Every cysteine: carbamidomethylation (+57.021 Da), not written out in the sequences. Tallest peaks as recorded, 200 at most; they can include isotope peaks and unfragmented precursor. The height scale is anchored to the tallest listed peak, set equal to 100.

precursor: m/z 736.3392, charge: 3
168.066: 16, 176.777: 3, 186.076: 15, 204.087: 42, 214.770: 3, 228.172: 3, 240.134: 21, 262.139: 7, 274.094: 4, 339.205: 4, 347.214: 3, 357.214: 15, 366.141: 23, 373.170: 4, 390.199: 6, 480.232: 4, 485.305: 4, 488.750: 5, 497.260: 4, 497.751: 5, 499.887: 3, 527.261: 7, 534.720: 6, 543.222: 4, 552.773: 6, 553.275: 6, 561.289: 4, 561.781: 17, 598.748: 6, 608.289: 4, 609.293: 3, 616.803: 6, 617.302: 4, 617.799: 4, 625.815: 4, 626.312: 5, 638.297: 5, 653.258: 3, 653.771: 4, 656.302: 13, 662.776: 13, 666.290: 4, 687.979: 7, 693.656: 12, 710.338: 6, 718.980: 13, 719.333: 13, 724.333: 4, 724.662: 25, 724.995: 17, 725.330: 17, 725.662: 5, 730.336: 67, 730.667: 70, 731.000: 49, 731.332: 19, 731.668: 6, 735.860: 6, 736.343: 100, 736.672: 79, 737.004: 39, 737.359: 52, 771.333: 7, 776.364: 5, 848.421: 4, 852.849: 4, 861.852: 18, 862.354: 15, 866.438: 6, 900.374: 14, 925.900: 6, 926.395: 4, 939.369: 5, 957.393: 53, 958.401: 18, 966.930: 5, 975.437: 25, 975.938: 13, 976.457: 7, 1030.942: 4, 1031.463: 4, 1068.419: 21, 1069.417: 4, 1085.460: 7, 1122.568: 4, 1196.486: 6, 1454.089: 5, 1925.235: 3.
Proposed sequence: EKVKHEDQQQGEDEHQDK, probability 99%
Modified residues: none | Elemental formula: C89H139N29O37 | Calculated monoisotopic mass: 2205.9887 Da | Matched intensity: 72% | Backbone bonds with an ion: 14 of 17 | Source protein: Beta-casein (CSN2, P05814) | Residues: 37-54 | Neutral mass: 2205.996 Da | Order not fixed by the main ion series: E1-K2, H5-D7
Fragment matches:
- 262.139: y2
- 390.199: y3
- 527.261: y4
- 656.302: y5
- 771.333: y6
- 900.374: y7
- 957.393: y8
- 1085.460: y9
- 543.222: y9++
- 861.852: y14++
- 925.900: y15++
- 975.437: y16++
- 357.214: b3
- 485.305: b4
- 866.438: b7
- 497.751: b8++
- 1122.568: b9
- 561.781: b9++
- 625.815: b10++
- 776.364: b13++
- 1030.942: b17++
- 373.170: y3-NH3
- 638.297: y5-H2O
- 939.369: y8-H2O
- 1068.419: y9-NH3
- 534.720: y9-NH3++
- 1196.486: y10-NH3
- 598.748: y10-NH3++
- 662.776: y11-NH3++
- 852.849: y14-H2O++
- 966.930: y16-NH3++
- 240.134: b2-H2O
- 339.205: b3-H2O
- 848.421: b7-H2O
- 488.750: b8-H2O++
- 552.773: b9-H2O++
- 553.275: b9-NH3++
- 616.803: b10-H2O++
- 710.338: b12-NH3++
- 730.336: precursor-H2O+++
- 736.343: precursor+++
- 228.172: internal KV
- 617.302: b10-H2O++ isotope
- 617.799: b10-H2O++ 2nd isotope
- 626.312: b10++ isotope
- 730.667: precursor-H2O+++ isotope
- 731.000: precursor-H2O+++ 2nd isotope
- 731.332: precursor-H2O+++ 3rd isotope
- 736.672: precursor+++ isotope
- 737.004: precursor+++ 2nd isotope
- 862.354: y14++ isotope
- 926.395: y15++ isotope
- 958.401: y8 isotope
- 975.938: y16++ isotope
- 1069.417: y9-NH3 isotope

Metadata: The sample was taken from Homo sapiens. The sample: material: breast milk. Ions fragmented via HCD.